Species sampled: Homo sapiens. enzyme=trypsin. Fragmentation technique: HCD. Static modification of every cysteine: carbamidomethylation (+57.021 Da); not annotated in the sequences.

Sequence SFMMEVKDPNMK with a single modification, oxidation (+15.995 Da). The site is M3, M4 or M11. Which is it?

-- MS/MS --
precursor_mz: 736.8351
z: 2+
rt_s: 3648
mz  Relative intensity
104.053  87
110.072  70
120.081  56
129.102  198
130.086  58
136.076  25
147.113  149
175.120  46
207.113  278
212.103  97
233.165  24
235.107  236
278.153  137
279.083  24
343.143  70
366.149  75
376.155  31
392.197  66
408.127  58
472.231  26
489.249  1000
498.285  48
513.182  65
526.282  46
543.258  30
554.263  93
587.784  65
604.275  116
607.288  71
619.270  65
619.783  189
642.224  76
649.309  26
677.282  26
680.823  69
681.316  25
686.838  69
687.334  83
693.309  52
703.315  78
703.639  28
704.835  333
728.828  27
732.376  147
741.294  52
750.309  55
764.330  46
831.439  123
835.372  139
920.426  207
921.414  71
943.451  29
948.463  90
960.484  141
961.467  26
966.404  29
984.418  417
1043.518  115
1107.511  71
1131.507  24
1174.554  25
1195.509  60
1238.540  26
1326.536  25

The site turns out to be M4: SFMM[+15.9949]EVKDPNMK. The evidence from b3 at 366.149, y9²⁺ at 554.263 and y9 at 1107.511 fits M4 and not M3. On the basis of y4 at 489.249, y6 at 732.376 and b8 at 984.418, the site that fits is M4, not M11.

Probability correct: 0.99
Ions assigned:
- 104.05: imm. M
- 120.08: imm. F
- 129.10: y1-H2O
- 130.09: y1-NH3
- 147.11: y1
- 207.11: a2
- 212.10: int. PN
- 235.11: b2
- 278.15: y2
- 279.08: int. MM[+15.9949]
- 343.14: int. PNM
- 366.15: b3
- 376.16: int. M[+15.9949]EV
- 392.20: y3
- 408.13: int. MM[+15.9949]E
- 489.25: y4
- 513.18: b4
- 554.26: y9²⁺
- 587.78: y10-CH4SO²⁺
- 604.28: y5
- 619.78: y10²⁺
- 642.22: b5
- 693.31: y11²⁺
- 704.84: parent-CH4SO²⁺
- 732.38: y6
- 741.29: b6
- 831.44: y7
- 943.45: y8-NH3
- 960.48: y8
- 966.40: b8-H2O
- 984.42: b8
- 1043.52: y9-CH4SO
- 1107.51: y9
- 1131.51: b10-CH4SO
- 1174.55: y10-CH4SO
- 1195.51: b10
- 1238.54: y10
- 1326.54: b11